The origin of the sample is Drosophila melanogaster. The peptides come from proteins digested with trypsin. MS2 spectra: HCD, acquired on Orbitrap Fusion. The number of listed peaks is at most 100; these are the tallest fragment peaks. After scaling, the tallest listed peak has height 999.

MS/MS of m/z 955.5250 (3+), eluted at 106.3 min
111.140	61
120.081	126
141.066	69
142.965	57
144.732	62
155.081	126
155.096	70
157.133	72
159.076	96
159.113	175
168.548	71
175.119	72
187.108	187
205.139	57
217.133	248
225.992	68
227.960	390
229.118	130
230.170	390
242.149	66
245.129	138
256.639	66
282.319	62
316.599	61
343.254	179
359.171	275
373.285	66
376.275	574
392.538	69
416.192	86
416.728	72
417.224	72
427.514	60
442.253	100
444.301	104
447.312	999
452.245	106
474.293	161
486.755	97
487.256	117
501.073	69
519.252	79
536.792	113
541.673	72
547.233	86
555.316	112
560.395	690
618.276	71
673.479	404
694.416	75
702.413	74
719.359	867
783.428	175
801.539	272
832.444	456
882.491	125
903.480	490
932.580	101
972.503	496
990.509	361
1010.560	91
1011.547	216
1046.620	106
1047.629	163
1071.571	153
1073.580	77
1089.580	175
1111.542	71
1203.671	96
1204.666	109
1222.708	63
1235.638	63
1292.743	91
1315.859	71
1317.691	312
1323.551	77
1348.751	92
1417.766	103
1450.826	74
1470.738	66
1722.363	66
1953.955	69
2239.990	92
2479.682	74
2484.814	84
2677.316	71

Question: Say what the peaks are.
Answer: 447.312 = y2; 719.359 = b4; 560.395 = y3; 376.275 = y1; 972.503 = b7-H2O; 903.480 = b6; 832.444 = b5; 673.479 = y4; 230.170 = whole tag; 990.509 = b7; 1317.691 = b10; 359.171 = int. PFN; 801.539 = y5; 217.133 = int. PF-CO; 187.108 = int. SV; 343.254 = b1; 1089.580 = b8; 159.113 = int. SV-CO; 1071.571 = b8-H2O; 245.129 = int. PF; 229.118 = int. DL; 120.081 = imm(F); 155.081 = int. GP; 1046.620 = y7; 444.301 = b2; 932.580 = y6; 159.076 = int. AS; 416.192 = int. GPFN; 141.066 = int. AS-H2O; 242.149 = int. QL

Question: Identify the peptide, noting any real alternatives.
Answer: [TMT6plex]-ITC[Carbamidomethyl]DLASVLDVTGPFNMQLIAK[TMT6plex]
Certainty: high, 99%

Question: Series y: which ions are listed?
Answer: y1, y2, y3, y4, y5, y6 and y7.